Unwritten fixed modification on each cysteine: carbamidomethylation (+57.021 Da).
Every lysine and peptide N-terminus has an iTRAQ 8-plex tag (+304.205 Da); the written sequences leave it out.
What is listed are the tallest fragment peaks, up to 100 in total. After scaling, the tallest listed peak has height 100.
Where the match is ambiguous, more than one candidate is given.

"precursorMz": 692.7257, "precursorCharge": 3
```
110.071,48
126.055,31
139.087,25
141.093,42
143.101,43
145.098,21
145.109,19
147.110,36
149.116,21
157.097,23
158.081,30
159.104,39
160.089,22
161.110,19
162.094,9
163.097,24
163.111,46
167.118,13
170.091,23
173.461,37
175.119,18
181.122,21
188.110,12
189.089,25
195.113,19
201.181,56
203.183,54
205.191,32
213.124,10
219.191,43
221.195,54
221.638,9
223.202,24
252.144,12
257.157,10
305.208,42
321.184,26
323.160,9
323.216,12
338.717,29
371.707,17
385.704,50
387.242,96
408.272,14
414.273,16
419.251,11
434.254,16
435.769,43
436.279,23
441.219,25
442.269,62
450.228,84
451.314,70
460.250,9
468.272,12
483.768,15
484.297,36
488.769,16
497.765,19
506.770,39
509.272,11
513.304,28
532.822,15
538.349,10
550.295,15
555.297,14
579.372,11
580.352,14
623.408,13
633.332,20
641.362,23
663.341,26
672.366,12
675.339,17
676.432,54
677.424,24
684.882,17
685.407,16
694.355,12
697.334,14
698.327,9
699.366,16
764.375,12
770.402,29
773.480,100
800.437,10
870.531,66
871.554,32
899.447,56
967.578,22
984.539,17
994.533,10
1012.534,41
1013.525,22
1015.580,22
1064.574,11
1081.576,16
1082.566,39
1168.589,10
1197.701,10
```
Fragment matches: y1 at 451.31; y2 at 579.37; y3 at 676.43; y3 2+ at 338.72; y4 at 773.48; y4 2+ at 387.24; y5 at 870.53; y5 2+ at 435.77; y6 at 967.58; y6 2+ at 484.30; y7 2+ at 532.82; b1 at 442.27; b1 2+ at 221.64; b2 at 513.30; b2 2+ at 257.16; b3 at 641.36; b3 2+ at 321.18; b4 at 770.40; b4 2+ at 385.70; b5 at 899.45; b5 2+ at 450.23; b6 at 1012.53; b6 2+ at 506.77; b7 2+ at 555.30; b5-H2O 2+ at 441.22; b6-H2O at 994.53; b6-H2O 2+ at 497.77; a1 at 414.27; a6 at 984.54; int. PP-CO at 167.12; int. PP at 195.11; imm H at 110.07
Call: HAQEELPPPPPQK 0.99
Modifications: only the fixed ones
Calculated monoisotopic mass: 2075.1625 Da
Precursor error: -3.5 ppm
Intensity explained: 44%
Bond coverage: 12 of 12
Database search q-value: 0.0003
Measured neutral mass: 2075.155 Da
Residues the ladder does not order: none

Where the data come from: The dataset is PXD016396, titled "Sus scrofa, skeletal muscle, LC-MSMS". Sample from Sus scrofa domesticus. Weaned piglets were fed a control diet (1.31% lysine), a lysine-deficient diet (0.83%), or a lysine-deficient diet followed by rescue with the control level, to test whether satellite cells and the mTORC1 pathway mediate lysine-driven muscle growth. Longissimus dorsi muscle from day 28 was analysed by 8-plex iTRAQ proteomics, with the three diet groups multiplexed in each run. The sample: run type: fraction series; strain: Duroc x Landrace x Large White crossbred; material: longissimus dorsi skeletal muscle; multiplexed diets: control (1.31% lysine), lysine deficiency (0.83% lysine), lysine rescue, pooled reference; fraction: 8. Digest: trypsin. Data were collected with HCD fragmentation on Orbitrap Fusion.